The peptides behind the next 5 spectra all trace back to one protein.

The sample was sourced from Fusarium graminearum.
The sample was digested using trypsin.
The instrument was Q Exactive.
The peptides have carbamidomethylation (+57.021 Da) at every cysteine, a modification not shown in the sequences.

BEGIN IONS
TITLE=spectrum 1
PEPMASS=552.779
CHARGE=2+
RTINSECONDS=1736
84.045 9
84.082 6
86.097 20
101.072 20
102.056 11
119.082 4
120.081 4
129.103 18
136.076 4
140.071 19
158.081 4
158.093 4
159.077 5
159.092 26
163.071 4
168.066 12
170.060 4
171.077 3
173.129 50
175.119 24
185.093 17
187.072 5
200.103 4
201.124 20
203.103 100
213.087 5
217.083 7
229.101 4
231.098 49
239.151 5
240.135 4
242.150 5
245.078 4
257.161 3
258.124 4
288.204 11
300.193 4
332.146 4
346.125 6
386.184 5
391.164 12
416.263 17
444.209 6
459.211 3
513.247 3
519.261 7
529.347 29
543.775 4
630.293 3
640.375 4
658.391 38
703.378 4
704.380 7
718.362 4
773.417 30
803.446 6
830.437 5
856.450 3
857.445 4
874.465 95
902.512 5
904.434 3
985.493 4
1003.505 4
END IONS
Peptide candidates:
#1 TETDELQIR 99%
Peaks accounted for:
mz,ion
175.119,y1+
288.204,y2+
416.263,y3+
529.347,y4+
658.391,y5+
773.417,y6+
874.465,y7+
1003.505,y8+
231.098,b2+
332.146,b3+
158.093,y1-NH3+
640.375,y5-H2O+
856.450,y7-H2O+
857.445,y7-NH3+
985.493,y8-H2O+
213.087,b2-H2O+
203.103,a2+
543.775,p-H2O++
217.083,int(TD)
242.150,int(LQ)
245.078,int(DE)
346.125,int(ETD)
459.211,int(TDEL)
84.045,E-H2O immonium
86.097,L/I immonium
101.072,Q immonium
102.056,E immonium

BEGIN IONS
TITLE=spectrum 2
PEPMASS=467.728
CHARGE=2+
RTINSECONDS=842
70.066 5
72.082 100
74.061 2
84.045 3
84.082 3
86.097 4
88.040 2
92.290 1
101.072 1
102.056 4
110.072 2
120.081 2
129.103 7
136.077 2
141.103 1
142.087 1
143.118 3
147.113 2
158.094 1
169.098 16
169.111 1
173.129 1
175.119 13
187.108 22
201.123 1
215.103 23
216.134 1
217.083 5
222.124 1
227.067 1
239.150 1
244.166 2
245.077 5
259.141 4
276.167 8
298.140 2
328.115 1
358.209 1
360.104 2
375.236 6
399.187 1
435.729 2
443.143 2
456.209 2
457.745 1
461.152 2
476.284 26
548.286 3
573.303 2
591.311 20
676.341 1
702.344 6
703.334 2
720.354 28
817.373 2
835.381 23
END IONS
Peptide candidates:
#1 VDEDTVTR 99%
Peaks accounted for:
mz,ion
175.119,y1+
276.167,y2+
375.236,y3+
476.284,y4+
591.311,y5+
720.354,y6+
835.381,y7+
215.103,b2+
158.094,y1-NH3+
259.141,y2-NH3+
358.209,y3-NH3+
573.303,y5-H2O+
702.344,y6-H2O+
703.334,y6-NH3+
817.373,y7-H2O+
187.108,a2+
173.129,int(TV-CO)
201.123,int(TV)
217.083,int(DT)
227.067,int(DE-H2O)
245.077,int(DE)
360.104,int(DED)
461.152,int(DEDT)
72.082,V immonium
74.061,T immonium
84.045,E-H2O immonium
88.040,D immonium
102.056,E immonium

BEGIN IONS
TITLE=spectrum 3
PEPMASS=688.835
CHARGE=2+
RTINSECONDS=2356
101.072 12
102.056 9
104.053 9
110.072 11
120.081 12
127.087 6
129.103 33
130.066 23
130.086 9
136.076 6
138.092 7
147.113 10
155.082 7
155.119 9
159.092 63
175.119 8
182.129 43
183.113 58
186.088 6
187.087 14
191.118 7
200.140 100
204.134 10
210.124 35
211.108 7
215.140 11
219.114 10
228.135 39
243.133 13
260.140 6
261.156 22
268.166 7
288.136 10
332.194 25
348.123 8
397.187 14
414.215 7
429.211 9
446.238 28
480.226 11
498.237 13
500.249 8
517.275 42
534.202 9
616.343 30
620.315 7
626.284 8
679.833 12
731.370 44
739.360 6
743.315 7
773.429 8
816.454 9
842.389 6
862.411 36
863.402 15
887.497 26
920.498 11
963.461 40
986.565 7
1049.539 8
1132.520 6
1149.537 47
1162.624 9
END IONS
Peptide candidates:
#1 QVWTMDVANAGGK 99%
Peaks accounted for:
mz,ion
147.113,y1+
204.134,y2+
261.156,y3+
332.194,y4+
446.238,y5+
517.275,y6+
616.343,y7+
731.370,y8+
862.411,y9+
963.461,y10+
1149.537,y11+
228.135,b2+
414.215,b3+
129.103,y1-H2O+
130.086,y1-NH3+
429.211,y5-NH3+
500.249,y6-NH3+
1132.520,y11-NH3+
210.124,b2-H2O+
211.108,b2-NH3+
397.187,b3-NH3+
498.237,b4-NH3+
743.315,b6-H2O+
842.389,b7-H2O+
101.072,a1+
200.140,a2+
679.833,p-H2O++
186.088,int(AN)
260.140,int(WT-CO)
288.136,int(WT)
348.123,int(TMD)
534.202,int(WTMD)
104.053,M immonium
159.092,W immonium

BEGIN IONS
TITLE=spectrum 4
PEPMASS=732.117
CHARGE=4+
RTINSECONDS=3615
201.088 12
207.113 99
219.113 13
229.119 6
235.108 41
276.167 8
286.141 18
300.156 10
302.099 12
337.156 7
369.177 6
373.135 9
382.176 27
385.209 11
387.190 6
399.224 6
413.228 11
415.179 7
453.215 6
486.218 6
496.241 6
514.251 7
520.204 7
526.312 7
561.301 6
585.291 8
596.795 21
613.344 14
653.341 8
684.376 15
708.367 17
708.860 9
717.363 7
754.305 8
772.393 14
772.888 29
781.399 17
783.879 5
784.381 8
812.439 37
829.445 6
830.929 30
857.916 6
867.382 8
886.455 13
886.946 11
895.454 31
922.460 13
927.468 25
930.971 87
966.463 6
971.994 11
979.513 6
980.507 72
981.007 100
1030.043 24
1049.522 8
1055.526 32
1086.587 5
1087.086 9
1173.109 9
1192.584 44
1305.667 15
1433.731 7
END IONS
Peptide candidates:
#1 SFFAEGDLVVAEVQQLHQDGAASLHTR 99%
Peaks accounted for:
mz,ion
276.167,y2+
413.228,y3+
526.312,y4+
613.344,y5+
684.376,y6+
812.439,y8+
927.468,y9+
1055.526,y10+
1192.584,y11+
596.795,y11++
1305.667,y12+
653.341,y12++
1433.731,y13+
717.363,y13++
781.399,y14++
830.929,y15++
895.454,y16++
930.971,y17++
980.507,y18++
1030.043,y19++
1086.587,y20++
235.108,b2+
382.176,b3+
453.215,b4+
754.305,b7+
867.382,b8+
966.463,b9+
708.367,y13-H2O++
708.860,y13-NH3++
772.393,y14-H2O++
772.888,y14-NH3++
886.455,y16-H2O++
886.946,y16-NH3++
922.460,y17-NH3++
971.994,y18-NH3++
201.088,int(AE)
219.113,int(FA)
229.119,int(DL)
286.141,int(GDL)
300.156,int(VAE)
302.099,int(EGD)
373.135,int(AEGD)
385.209,int(GDLV)
399.224,int(VVAE)
981.007,y18++ 13C
1087.086,y20++ 13C

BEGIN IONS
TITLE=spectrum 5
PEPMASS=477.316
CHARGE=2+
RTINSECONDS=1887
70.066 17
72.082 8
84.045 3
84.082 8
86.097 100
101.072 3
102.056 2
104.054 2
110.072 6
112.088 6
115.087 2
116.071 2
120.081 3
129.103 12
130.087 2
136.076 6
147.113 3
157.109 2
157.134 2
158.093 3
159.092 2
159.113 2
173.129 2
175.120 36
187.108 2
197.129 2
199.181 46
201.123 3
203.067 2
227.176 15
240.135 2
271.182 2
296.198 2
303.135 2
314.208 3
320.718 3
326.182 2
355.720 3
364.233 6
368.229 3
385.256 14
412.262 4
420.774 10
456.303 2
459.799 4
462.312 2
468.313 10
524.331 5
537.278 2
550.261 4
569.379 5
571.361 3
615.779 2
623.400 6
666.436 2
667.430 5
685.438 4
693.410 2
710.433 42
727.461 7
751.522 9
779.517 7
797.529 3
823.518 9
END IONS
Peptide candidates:
#1 LLSVRPLR 99%
Peaks accounted for:
mz,ion
175.120,y1+
385.256,y3+
271.182,y4++
320.718,y5++
727.461,y6+
364.233,y6++
420.774,y7++
227.176,b2+
314.208,b3+
569.379,b5+
666.436,b6+
779.517,b7+
157.109,y1-H2O+
158.093,y1-NH3+
368.229,y3-NH3+
524.331,y4-NH3+
623.400,y5-NH3+
710.433,y6-NH3+
355.720,y6-NH3++
823.518,y7-NH3+
412.262,y7-NH3++
296.198,b3-H2O+
199.181,a2+
751.522,a7+
468.313,p-H2O++
159.113,int(SV-CO)
173.129,int(LS-CO)
187.108,int(SV)
201.123,int(LS)
70.066,P immonium
72.082,V immonium
86.097,L/I immonium
112.088,R-NH3 immonium

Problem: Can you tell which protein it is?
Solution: Uncharacterized protein (FUG_LOCUS179057, A0A2H3H330, Gibberella zeae).

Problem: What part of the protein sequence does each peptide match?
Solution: LLSVRPLR (83-90), TETDELQIR (141-149), SFFAEGDLVVAEVQQLHQDGAASLHTR (150-176), QVWTMDVANAGGK (206-218), VDEDTVTR (290-297).

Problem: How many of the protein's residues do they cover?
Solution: Coverage = 65/331 residues = 20%.